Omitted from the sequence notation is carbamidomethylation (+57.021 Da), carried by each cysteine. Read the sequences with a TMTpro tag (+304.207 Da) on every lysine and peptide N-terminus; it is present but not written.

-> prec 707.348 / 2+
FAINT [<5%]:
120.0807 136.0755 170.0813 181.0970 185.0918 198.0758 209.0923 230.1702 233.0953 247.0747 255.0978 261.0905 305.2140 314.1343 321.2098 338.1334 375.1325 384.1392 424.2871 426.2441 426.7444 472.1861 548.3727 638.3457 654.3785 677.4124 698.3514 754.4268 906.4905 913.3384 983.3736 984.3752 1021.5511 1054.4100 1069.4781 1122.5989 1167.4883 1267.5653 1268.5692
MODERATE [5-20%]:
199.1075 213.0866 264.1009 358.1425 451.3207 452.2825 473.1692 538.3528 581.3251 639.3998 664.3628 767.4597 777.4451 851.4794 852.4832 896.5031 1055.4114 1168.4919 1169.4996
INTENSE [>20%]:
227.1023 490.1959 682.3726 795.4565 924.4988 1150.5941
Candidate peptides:
- FETLEPEMN | high
Theoretical neutral mass: 1412.6818 Da; Matched intensity: 78%; Cleavages seen: 7 of 8; Source protein: Spectrin beta chain (Sptbn2, Q68FG2); Residues: 894-902; Protein's organism: Mus musculus; Precursor neutral mass: 1412.681 Da; Order not shown by the fragments: M8-N9
Assigned peaks:
mz,ion
120.0807,Imm-F
199.1075,internal-EP-28
209.0923,internal-EP-18
227.1023,internal-EP
233.0953,internal-EM-28
247.0747,y2-17
261.0905,internal-EM
264.1009,y2
305.2140,cleaved tag
358.1425,internal-PEM
375.1325,y3-18
424.2871,a1
452.2825,b1
472.1861,y4-18
473.1692,y4-17
490.1959,y4
581.3251,b2
654.3785,a3
664.3628,b3-18
682.3726,b3
767.4597,a4
777.4451,b4-18
795.4565,b4
896.5031,a5
906.4905,b5-18
924.4988,b5
1021.5511,b6
1122.5989,a7
1150.5941,b7

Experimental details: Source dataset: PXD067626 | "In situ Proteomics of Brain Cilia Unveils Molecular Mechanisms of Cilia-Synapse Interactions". Sample species: Mus musculus. Recorded for this sample: extract: streptavidin-enriched biotinylated proteins; fraction: fraction 2. The digestion used trypsin. Method used for fragmentation: HCD.